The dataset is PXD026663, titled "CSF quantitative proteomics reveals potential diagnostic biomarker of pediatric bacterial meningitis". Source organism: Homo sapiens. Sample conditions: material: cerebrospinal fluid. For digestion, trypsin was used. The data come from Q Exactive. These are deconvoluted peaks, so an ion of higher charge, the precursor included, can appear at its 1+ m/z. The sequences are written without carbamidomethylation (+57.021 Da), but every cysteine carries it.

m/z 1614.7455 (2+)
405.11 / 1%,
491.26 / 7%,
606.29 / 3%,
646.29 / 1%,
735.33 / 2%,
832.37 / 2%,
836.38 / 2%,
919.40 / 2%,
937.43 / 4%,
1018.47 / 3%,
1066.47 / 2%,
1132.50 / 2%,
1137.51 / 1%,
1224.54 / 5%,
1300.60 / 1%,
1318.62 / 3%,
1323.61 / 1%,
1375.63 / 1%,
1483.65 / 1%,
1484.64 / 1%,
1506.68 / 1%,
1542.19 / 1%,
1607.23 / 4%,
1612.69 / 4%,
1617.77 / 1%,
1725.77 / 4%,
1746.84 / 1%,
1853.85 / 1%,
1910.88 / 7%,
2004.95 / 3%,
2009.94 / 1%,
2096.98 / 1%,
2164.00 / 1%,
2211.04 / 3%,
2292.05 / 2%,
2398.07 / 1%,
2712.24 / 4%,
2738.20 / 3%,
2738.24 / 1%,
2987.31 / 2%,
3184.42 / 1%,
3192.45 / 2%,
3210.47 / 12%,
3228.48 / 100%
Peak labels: 491.26 -> y4, 606.29 -> y5, 735.33 -> y6, 836.38 -> y7, 937.43 -> y8, 1066.47 -> y9, 1137.51 -> y10, 1224.54 -> y11, 1323.61 -> y12, 1483.65 -> y13, 1612.69 -> y14, 1725.77 -> y15, 1853.85 -> y16, 1910.88 -> y17, 2009.94 -> y18, 2096.98 -> y19, 2211.04 -> y20, 2712.24 -> y24, 2987.31 -> y26, 646.29 -> b5, 832.37 -> b6, 919.40 -> b7, 1018.47 -> b8, 1132.50 -> b9, 1318.62 -> b11, 1375.63 -> b12, 2004.95 -> b17, 2292.05 -> b20, 2738.24 -> b24, 1300.60 -> b11-H2O, 3228.48 -> prec, 405.11 -> int. CDE
Top candidate: LKCDEWSVNSVGKIECVSAETTEDCIAK
Match confidence: 99%
Also possible: none found
Calculated mass: 3227.4785 Da
Precursor mass error: -0.6 ppm
Backbone bonds with an ion: 22 of 27
From protein: Serotransferrin (TF, P02787)
Observed mass: 3227.476 Da
Order not shown by the fragments: L1-K2, C3-D4, C25-K28